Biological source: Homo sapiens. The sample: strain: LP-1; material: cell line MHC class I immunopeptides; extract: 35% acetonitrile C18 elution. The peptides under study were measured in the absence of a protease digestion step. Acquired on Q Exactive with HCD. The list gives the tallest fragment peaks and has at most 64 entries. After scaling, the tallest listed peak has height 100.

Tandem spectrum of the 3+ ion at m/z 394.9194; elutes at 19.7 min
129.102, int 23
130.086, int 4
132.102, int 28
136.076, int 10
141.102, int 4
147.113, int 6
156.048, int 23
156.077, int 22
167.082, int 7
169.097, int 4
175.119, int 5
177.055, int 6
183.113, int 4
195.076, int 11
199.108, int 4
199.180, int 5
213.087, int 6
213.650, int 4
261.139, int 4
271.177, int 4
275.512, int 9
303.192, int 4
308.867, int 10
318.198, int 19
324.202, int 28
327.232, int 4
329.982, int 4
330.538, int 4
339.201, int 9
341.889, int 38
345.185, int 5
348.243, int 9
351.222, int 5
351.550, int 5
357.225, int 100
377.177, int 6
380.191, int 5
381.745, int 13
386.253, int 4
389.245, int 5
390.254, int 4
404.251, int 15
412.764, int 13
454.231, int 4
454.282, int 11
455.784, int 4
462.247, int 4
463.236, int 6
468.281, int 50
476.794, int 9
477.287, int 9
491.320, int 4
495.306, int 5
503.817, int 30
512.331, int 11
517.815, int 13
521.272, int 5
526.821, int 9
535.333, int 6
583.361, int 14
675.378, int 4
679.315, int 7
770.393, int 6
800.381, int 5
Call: LRRLREQVL [0.99]
PTMs: none
Formula: C51H95N19O13
Backbone bonds with an ion: 6 of 8
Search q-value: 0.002
Neutral mass: 1181.736 Da
Order taken from the database: L4-R5
Fragment matches:
357.225: y8(3+)
468.281: b7-NH3(2+)
132.102: y1
404.251: b6-NH3(2+)
517.815: b8-NH3(2+)
412.764: b6(2+)
476.794: b7(2+)
526.821: y8-NH3(2+)
348.243: b5(2+)
535.333: y8(2+)
389.245: prec-NH3(3+)
213.650: b3(2+)